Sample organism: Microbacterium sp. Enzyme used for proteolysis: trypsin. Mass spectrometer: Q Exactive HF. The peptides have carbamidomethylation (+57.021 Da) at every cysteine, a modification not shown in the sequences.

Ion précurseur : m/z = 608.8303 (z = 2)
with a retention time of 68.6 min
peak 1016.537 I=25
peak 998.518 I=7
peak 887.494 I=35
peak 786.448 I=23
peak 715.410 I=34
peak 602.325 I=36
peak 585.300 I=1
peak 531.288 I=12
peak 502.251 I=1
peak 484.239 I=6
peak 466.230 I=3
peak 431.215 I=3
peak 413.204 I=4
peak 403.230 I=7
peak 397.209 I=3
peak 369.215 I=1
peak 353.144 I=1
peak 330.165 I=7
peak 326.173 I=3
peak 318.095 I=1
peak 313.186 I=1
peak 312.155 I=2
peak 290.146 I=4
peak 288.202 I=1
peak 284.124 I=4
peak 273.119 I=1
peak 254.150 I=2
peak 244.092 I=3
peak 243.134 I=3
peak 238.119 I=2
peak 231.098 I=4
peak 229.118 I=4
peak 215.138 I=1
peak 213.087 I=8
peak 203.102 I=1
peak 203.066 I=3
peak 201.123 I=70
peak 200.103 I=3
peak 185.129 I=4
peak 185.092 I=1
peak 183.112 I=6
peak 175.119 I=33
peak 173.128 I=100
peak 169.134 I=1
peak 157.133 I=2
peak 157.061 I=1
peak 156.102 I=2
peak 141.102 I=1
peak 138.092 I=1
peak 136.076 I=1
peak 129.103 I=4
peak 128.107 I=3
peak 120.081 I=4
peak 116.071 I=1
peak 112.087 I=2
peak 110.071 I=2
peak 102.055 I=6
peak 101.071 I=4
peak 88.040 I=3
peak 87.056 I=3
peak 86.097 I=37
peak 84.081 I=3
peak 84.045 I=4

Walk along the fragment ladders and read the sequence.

In neutral form, the 2+ precursor at m/z 608.8303 has a mass of 1215.646 Da.

The y ladder begins at 19.018 (water plus a proton) and is read from the C-terminus:
y1 175.119: +156.101 = R
y2 290.146: +115.027 = D
y3 403.230: +113.084 = L/I
y4 531.288: +128.058 = Q
y5 602.325: +71.037 = A
y6 715.410: +113.085 = L/I
y7 786.448: +71.038 = A
y8 887.494: +101.046 = T
y9 1016.537: +129.043 = E
Whole peptide (MH+) minus the last y ion: 200.12 = a gap that may be L/I + S, or T + V (this step gives no order)

Reading the b ions from the N-terminus, with a proton (1.007) as the start:
b2 201.123: +200.116 = a gap that may be L/I + S, or T + V (this step gives no order)
b3 330.165: +129.042 = E
b4 431.215: +101.050 = T
b5 502.251: +71.036 = A

The steps fix [gap 200.116]ETALAQLDR, where a mass stands for residues that they leave open. L is written for L/I.

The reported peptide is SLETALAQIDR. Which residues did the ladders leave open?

200.116 = SL (calculated 200.116)
Whole peptide: calculated 1215.646 Da, measured 1215.646.

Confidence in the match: 0.99
Marked peaks: y1 (175.119); y2 (290.146); y3 (403.230); y4 (531.288); y5 (602.325); y6 (715.410); y7 (786.448); y8 (887.494); y9 (1016.537); b2 (201.123); b3 (330.165); b4 (431.215); b5 (502.251); y2-NH3 (273.119); y5-NH3 (585.300); y9-H2O (998.518); b2-H2O (183.112); b3-H2O (312.155); b4-H2O (413.204); b5-H2O (484.239); a2 (173.128); int. AL-CO (157.133); int. AL (185.129); int. AQ (200.103); int. ET-CO (203.102); int. ET-H2O (213.087); int. LE-CO (215.138); int. ID (229.118); int. ET (231.098); int. LE (243.134); int. LAQ (313.186); imm E-H2O (84.045); imm L/I (86.097); imm D (88.040); imm Q (101.071); imm E (102.055); imm R-NH3 (112.087)